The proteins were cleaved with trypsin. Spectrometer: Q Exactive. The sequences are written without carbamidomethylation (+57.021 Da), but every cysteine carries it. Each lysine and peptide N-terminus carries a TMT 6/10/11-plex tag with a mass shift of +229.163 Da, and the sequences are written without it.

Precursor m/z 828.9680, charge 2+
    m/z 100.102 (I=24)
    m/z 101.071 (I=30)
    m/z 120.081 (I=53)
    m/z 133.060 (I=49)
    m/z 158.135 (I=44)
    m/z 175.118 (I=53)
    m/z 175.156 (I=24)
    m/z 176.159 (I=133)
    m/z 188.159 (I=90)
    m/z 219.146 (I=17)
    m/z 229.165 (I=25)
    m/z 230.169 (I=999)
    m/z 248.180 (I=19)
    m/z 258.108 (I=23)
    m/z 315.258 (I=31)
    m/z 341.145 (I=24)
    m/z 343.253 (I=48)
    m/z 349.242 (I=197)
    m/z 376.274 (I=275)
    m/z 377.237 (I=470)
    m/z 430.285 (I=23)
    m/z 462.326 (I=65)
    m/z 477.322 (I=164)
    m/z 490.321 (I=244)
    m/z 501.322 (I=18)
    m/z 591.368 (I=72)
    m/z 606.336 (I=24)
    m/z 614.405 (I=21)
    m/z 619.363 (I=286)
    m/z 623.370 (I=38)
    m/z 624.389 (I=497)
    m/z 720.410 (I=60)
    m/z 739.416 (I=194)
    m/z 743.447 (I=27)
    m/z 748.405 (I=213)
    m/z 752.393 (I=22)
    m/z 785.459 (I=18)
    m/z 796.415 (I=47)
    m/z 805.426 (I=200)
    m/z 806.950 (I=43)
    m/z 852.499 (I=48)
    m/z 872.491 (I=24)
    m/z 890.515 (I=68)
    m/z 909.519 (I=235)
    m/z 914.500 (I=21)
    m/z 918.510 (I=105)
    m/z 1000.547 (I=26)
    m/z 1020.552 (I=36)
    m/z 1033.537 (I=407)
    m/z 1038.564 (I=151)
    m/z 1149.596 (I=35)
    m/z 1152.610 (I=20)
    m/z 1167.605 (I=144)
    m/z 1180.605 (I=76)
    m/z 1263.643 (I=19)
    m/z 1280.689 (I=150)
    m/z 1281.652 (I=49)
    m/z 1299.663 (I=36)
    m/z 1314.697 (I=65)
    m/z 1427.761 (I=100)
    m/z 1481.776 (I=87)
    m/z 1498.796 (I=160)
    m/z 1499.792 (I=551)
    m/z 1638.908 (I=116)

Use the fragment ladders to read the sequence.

With m/z 828.9680 and charge 2+, the precursor has a neutral mass of 1655.921 Da.

y ladder (C-terminus first), start = water + proton (19.018):
y1 376.274: +357.256 = K(+229.16)
y2 477.322: +101.048 = T
y3 624.389: +147.067 = F
y4 739.416: +115.027 = D
y5 852.499: +113.083 = L/I
y6 909.519: +57.020 = G
y7 1038.564: +129.045 = E
y8 1167.605: +129.041 = E
y9 1280.689: +113.084 = L/I
Delta (MH+ - last y): 376.24 = F with the terminal +229.16

b series, reading in from the N-terminus, initial value a proton (1.007):
b1 377.237: +376.230 = F with the terminal +229.16
b2 490.321: +113.084 = L/I
b3 619.363: +129.042 = E
b4 748.405: +129.042 = E
b5 805.426: +57.021 = G
b6 918.510: +113.084 = L/I
b7 1033.537: +115.027 = D
b8 1180.605: +147.068 = F
b9 1281.652: +101.047 = T
Spacing between the final b ion and MH+ minus water: 357.27 = K(+229.16)

FLEEGIDFTK is the matched peptide, and its calculated mass is 1655.918 Da. The ladders do not distinguish L from I.

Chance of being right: 0.99
Peaks accounted for: 120.081 immonium F, 230.169 tag ion, 349.242 a1, 376.274 y1, 377.237 b1, 462.326 a2, 477.322 y2, 490.321 b2, 591.368 a3, 619.363 b3, 624.389 y3, 720.410 a4, 739.416 y4, 748.405 b4, 805.426 b5, 852.499 y5, 890.515 a6, 909.519 y6, 918.510 b6, 1020.552 y7-H2O, 1033.537 b7, 1038.564 y7, 1149.596 y8-H2O, 1152.610 a8, 1167.605 y8, 1180.605 b8, 1263.643 b9-H2O, 1280.689 y9, 1281.652 b9